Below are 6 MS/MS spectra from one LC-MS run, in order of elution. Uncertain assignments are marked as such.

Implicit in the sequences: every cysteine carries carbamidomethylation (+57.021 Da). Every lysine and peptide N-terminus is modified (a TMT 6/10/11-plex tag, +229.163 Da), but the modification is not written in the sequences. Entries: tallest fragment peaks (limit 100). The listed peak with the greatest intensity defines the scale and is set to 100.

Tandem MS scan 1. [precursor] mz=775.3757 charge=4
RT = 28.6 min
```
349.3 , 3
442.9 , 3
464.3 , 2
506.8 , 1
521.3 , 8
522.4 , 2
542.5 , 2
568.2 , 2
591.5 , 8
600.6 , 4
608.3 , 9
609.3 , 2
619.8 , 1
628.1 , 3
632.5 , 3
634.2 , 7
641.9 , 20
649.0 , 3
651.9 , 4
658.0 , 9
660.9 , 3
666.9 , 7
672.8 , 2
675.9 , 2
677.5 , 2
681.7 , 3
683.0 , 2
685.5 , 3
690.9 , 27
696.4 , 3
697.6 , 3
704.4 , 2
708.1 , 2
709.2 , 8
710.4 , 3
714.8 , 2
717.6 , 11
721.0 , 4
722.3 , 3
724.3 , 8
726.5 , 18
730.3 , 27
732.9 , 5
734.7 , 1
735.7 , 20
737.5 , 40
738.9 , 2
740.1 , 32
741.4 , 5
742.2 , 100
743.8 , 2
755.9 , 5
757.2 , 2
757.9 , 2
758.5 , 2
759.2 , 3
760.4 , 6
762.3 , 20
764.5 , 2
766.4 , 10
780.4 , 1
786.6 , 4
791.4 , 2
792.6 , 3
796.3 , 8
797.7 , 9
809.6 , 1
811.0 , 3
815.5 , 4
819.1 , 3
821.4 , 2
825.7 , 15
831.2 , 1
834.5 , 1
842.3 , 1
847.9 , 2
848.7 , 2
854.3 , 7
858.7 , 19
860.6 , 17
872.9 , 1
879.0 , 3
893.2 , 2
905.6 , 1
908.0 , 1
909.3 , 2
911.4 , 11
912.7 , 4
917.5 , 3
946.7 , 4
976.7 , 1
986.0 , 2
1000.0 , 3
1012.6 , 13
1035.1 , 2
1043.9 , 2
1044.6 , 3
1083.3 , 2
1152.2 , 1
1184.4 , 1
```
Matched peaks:
m/z 349.3: y3
m/z 521.3: y5
m/z 608.3: y6
m/z 796.3: y8
m/z 911.4: y9
m/z 1012.6: y10
m/z 811.0: y16 2+
m/z 690.9: b9 2+
m/z 740.1: b10 2+
m/z 726.5: y15-H3PO4 2+
m/z 762.3: y16-H3PO4 2+
m/z 766.4: y15-H2O 2+ or b11-H2O 2+
m/z 860.6: b13-H3PO4 2+ or y17 2+
m/z 522.4: y5 M+1
m/z 609.3: y6 M+1
Leading candidate: PAEKPAETPVATS(+79.97)PTATDSTSGDSSR, 60% or PAEKPAET(+79.97)PVATSPTATDSTSGDSSR, 30%
Neutral mass: 3097.474 Da

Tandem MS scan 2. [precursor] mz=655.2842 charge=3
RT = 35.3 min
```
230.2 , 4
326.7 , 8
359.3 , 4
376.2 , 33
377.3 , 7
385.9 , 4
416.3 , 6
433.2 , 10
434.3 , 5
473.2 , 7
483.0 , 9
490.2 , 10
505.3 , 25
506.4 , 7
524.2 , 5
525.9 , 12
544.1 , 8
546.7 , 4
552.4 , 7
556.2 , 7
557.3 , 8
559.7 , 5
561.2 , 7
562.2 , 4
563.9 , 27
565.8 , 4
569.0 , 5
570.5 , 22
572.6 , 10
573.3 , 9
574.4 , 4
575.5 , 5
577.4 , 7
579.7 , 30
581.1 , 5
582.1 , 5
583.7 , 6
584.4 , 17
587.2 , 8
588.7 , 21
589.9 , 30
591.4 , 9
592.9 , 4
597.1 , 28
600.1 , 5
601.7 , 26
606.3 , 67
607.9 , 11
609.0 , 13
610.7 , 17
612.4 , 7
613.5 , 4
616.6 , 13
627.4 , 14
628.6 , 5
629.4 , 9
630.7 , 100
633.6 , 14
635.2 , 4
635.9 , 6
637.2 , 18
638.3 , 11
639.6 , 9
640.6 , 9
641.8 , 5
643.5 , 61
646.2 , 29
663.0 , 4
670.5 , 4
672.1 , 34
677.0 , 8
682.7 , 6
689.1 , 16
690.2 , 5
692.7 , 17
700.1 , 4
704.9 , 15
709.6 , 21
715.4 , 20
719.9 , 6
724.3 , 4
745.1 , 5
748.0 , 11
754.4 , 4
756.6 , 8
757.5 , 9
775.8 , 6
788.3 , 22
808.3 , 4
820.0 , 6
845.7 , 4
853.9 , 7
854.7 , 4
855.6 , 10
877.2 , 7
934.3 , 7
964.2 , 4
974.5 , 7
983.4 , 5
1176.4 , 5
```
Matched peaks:
m/z 359.3: y3
m/z 483.0: y8 2+
m/z 1176.4: y10
m/z 588.7: y10 2+
m/z 646.2: y11 2+
m/z 490.2: b2
m/z 587.2: b3
m/z 788.3: b5
m/z 591.4: y5-H3PO4
m/z 563.9: b9-H2O 2+
m/z 629.4: b10-H2O 2+
m/z 754.4: b12-H3PO4 2+
Leading candidate: LM(+15.99)PSNPDSGMYS(+79.97)PSR, 95%
PTMs: oxidation on M2 and phosphorylation on S12
Molecular formula: C76[13C]4H128N20[15N]O30PS2
Neutral mass: 1962.831 Da
Residues the ladder does not order: L1-M2, P6-D7, S8-S12, P13-R15

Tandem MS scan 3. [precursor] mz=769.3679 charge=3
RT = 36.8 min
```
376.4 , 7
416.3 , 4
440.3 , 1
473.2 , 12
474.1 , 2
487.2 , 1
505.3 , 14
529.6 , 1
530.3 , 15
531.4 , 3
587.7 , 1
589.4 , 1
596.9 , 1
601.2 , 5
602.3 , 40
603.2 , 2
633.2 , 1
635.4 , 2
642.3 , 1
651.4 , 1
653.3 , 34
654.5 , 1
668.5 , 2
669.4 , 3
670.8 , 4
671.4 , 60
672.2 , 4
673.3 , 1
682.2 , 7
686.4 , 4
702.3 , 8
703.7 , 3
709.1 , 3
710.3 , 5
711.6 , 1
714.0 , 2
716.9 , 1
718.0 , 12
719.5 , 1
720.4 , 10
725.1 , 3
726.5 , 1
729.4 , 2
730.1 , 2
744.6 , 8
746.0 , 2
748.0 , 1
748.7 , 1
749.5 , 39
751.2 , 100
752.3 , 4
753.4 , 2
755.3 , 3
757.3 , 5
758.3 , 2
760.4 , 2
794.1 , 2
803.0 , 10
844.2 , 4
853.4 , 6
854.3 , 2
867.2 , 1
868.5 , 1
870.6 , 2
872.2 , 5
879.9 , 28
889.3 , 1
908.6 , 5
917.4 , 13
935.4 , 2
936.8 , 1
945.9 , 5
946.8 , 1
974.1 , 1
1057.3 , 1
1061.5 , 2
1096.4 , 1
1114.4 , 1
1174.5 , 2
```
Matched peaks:
m/z 416.3: y4
m/z 473.2: y5
m/z 530.3: y6
m/z 601.2: y7
m/z 702.3: y8
m/z 653.3: b12 2+
m/z 682.2: b13 2+
m/z 718.0: b14 2+
m/z 803.0: b16 2+
m/z 853.4: b17 2+
m/z 917.4: b19 2+
m/z 755.3: y9-H2O
m/z 879.9: b18-H2O 2+
m/z 908.6: b19-H2O 2+
m/z 474.1: y5 M+1
m/z 531.4: y6 M+1
Leading candidate: N(+0.98)GSPTPAGS(+79.97)LGGGAVATAGGPGSR, 90%
PTMs: deamidation on N1 and phosphorylation on S9
Molecular formula: C89[13C]4H154N28[15N]O37P
Neutral mass: 2305.082 Da
Residues the ladder does not order: N1-G12, V15-A16, P21-R24

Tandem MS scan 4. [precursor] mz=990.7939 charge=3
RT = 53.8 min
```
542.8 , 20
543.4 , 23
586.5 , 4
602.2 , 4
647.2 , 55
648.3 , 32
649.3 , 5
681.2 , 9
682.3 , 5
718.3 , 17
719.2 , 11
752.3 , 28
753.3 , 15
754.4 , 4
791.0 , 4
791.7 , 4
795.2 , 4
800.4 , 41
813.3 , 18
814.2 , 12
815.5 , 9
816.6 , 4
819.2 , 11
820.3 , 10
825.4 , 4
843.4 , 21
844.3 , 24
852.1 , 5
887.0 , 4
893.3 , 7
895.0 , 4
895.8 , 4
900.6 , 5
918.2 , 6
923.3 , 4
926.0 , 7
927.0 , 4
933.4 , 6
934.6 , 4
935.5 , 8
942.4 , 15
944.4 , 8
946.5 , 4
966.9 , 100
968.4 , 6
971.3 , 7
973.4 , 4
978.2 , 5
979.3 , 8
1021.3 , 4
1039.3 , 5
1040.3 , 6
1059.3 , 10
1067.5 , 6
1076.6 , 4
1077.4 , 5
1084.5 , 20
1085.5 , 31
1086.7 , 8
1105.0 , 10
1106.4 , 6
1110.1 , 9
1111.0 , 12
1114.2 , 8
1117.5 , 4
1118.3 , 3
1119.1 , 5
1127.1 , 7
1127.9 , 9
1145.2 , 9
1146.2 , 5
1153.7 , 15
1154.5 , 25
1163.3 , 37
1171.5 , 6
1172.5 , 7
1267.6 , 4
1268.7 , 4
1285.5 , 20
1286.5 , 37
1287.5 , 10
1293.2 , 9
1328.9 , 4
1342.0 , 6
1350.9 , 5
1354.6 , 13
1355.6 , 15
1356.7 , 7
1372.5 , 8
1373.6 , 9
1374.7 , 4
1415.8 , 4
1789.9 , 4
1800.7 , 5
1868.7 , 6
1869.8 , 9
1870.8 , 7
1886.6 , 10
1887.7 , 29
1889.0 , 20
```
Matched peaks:
m/z 647.2: y5
m/z 718.3: y6
m/z 819.2: y7
m/z 1084.5: y10
m/z 542.8: y10 2+
m/z 1171.5: y11
m/z 800.4: y16 2+
m/z 843.4: y17 2+
m/z 1110.1: y22 2+
m/z 681.2: b5
m/z 752.3: b6
m/z 1372.5: b12
m/z 1886.6: b18
m/z 944.4: b18 2+
m/z 1076.6: b21 2+
m/z 1127.1: b22 2+
m/z 1154.5: y11-NH3
m/z 1267.6: b11-H2O
m/z 1354.6: b12-H2O
m/z 1355.6: b12-NH3
m/z 895.0: b18-H3PO4 2+
m/z 1153.7: b23-H2O 2+
m/z 1085.5: a9
m/z 682.3: b5 M+1
m/z 753.3: b6 M+1
m/z 1356.7: b12-NH3 M+1
m/z 1373.6: b12 M+1
Leading candidate: PGPAEAPS(+79.97)PTASPSGDASPPATAPYDPR, 85%
PTMs: phosphorylation on S8
Molecular formula: C123[13C]4H194N32[15N]O47P
Neutral mass: 2969.360 Da
Residues the ladder does not order: P1-E5, P7-A11, P13-A17, P19-A21, P24-R28

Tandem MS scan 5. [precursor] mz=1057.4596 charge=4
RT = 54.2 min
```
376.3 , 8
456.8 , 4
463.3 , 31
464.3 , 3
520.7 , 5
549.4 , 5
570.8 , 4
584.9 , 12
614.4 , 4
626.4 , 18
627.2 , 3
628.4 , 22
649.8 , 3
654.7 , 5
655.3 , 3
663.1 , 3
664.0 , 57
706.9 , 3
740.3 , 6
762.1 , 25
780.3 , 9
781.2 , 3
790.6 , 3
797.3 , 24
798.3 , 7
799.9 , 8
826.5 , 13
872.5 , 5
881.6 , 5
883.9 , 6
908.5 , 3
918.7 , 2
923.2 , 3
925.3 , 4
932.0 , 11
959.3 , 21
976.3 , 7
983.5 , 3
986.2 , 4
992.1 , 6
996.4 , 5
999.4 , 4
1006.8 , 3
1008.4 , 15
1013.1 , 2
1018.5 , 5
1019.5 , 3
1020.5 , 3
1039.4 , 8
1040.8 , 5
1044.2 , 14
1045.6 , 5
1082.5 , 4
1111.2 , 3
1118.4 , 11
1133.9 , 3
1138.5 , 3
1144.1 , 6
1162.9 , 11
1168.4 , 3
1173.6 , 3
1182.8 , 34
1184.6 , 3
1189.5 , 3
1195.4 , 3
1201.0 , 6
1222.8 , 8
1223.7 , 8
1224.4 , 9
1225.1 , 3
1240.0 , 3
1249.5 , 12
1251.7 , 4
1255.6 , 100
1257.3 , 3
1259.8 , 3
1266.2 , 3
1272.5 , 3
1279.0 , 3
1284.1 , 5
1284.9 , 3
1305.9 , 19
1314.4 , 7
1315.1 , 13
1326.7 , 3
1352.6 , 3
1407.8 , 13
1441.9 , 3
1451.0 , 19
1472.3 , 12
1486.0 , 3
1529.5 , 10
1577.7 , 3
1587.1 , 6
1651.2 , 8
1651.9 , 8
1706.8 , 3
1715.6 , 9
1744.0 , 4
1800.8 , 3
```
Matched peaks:
m/z 376.3: y1
m/z 463.3: y2
m/z 626.4: y3
m/z 740.3: y4
m/z 797.3: y5
m/z 925.3: y6
m/z 799.9: y12 2+
m/z 932.0: y14 2+
m/z 1352.6: y21 2+
m/z 1451.0: y23 2+
m/z 1486.0: y24 2+
m/z 584.9: b10 2+
m/z 1255.6: b11
m/z 628.4: b11 2+
m/z 1326.7: b12
m/z 664.0: b12 2+
m/z 762.1: b14 2+
m/z 1651.9: b15
m/z 826.5: b15 2+
m/z 1082.5: b19 2+
m/z 1118.4: b20 2+
m/z 1182.8: b21 2+
m/z 1407.8: b25 2+
m/z 1472.3: b26 2+
m/z 1651.2: b29 2+
m/z 1715.6: b30 2+
m/z 1800.8: b32 2+
m/z 780.3: y5-NH3
m/z 908.5: y6-NH3
m/z 1224.4: b22-H2O 2+ or b22-NH3 2+
m/z 1305.9: b23-H2O 2+ or b23-NH3 2+
m/z 1529.5: b27 2+ or y25 2+
m/z 464.3: y2 M+1
m/z 627.2: y3 M+1
m/z 781.2: y5-NH3 M+1
m/z 798.3: y5 M+1
Leading candidate: REPGGWGAGASAPVEDDS(+79.97)DAETYGEENDEQGNYSK as its M+1 isotope, 90% or REPGGWGAGASAPVEDDSDAETY(+79.97)GEENDEQGNYSK as its M+1 isotope, 5%
PTMs: phosphorylation on S18
Molecular formula: C168[13C]8H260N45[15N]2O72P
Neutral mass: 4225.809 Da (M+1 peak)
Residues the ladder does not order: R1-A10, P13-V14, D16-D19, T22-Y23, G24-E25, N27-E29

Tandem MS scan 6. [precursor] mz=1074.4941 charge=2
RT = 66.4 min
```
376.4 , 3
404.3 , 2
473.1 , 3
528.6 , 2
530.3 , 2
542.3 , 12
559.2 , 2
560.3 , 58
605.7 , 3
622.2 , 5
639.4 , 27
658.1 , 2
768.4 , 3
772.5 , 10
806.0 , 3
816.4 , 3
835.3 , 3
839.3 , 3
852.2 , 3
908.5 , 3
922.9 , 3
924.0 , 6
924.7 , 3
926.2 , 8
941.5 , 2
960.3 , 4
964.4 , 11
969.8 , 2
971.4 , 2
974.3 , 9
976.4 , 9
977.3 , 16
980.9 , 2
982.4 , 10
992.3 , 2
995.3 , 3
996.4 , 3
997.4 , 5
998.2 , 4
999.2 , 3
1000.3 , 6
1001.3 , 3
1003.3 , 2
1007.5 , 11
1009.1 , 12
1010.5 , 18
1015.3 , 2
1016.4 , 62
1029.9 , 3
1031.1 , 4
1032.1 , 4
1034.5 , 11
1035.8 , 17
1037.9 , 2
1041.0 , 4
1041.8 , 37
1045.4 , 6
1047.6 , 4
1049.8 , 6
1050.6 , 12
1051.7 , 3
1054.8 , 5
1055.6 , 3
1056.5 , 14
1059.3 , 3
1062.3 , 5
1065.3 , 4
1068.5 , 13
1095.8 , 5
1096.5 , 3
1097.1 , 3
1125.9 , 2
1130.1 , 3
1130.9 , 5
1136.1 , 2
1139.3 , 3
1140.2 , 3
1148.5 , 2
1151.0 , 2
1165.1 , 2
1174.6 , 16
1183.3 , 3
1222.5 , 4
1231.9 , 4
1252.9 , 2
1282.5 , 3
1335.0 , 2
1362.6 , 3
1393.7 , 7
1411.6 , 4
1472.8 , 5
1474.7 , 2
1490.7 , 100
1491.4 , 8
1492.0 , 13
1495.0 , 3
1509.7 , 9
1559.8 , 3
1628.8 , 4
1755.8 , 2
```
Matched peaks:
m/z 542.3: y4
m/z 639.4: y5
m/z 768.4: y6
m/z 839.3: y7
m/z 997.4: y9
m/z 1068.5: y10
m/z 1393.7: y13
m/z 1490.7: y14
m/z 404.3: b2
m/z 1222.5: b10
m/z 1509.7: b13
m/z 1472.8: y14-H2O
m/z 1559.8: y15-H3PO4
m/z 560.3: b4-H3PO4
m/z 982.4: b8-H3PO4
m/z 1282.5: b12-H3PO4
m/z 1362.6: b12-H2O
m/z 1411.6: b13-H3PO4
m/z 998.2: y9 M+1
Leading candidate: SSSS(+79.97)PPIDAASAEPYGFR, 85% or SSS(+79.97)SPPIDAASAEPYGFR, 10%
PTMs: phosphorylation on S4
Molecular formula: C88[13C]4H140N22[15N]O34P
Neutral mass: 2146.974 Da
Residues the ladder does not order: S1-S2, S3-S4, P6-D8, Y15-R18

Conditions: The sample originates from Homo sapiens. Sample details: strain: HEK293T; material: cells; extract: phosphopeptide enrichment (Fe-NTA); fraction: 4. Enzyme: trypsin. Recorded with CID fragmentation (instrument: Orbitrap Fusion Lumos). Fragments were measured at unit resolution, so match them within 0.5 m/z.